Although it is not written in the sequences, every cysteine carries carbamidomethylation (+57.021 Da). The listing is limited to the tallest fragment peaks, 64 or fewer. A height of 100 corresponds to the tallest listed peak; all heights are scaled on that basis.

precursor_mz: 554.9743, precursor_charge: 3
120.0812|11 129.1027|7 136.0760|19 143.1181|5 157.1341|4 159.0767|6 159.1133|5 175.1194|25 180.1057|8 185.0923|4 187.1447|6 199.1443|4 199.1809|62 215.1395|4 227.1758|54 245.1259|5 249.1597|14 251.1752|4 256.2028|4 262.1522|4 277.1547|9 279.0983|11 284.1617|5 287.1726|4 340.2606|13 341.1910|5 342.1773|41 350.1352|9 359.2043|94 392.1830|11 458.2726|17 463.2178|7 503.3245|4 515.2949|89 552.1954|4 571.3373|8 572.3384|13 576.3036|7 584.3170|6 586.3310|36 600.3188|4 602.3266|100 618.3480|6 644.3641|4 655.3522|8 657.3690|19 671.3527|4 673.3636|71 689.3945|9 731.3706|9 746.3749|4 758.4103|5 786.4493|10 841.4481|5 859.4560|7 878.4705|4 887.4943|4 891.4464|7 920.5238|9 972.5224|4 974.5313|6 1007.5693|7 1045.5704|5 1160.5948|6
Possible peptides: {"LLIYAASSLQ[Deamidated]SGVPSR": 0.98}
PTMs: deamidation on Q10
Calculated monoisotopic mass: 1661.8988 Da
Error: +1.3 ppm
Bonds covered: 10 of 15
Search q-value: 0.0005
Precursor neutral mass: 1661.901 Da
Order not fixed by the main ion series: A5-L9
Peak identities: 175.1194 = y1 | 262.1522 = y2 | 359.2043 = y3 | 180.1057 = y3^2+ | 458.2726 = y4 | 515.2949 = y5 | 602.3266 = y6 | 731.3706 = y7 | 1160.5948 = y12 | 227.1758 = b2 | 340.2606 = b3 | 503.3245 = b4 | 245.1259 = y2-17 | 341.1910 = y3-18 | 342.1773 = y3-17 | 584.3170 = y6-18 | 199.1809 = a2 | 159.0767 = int. AS | 185.0923 = int. PS | 249.1597 = int. IY-28 | 277.1547 = int. IY | 284.1617 = int. VPS | 136.0760 = immonium Y

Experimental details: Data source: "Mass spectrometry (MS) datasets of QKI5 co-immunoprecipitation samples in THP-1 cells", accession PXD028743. Sampled organism(s): Homo sapiens. Sample conditions: strain: THP-1; material: nuclear lysate; treatment: anti-QKI5 immunoprecipitation. For digestion, trypsin was used. Acquired on Q Exactive with HCD.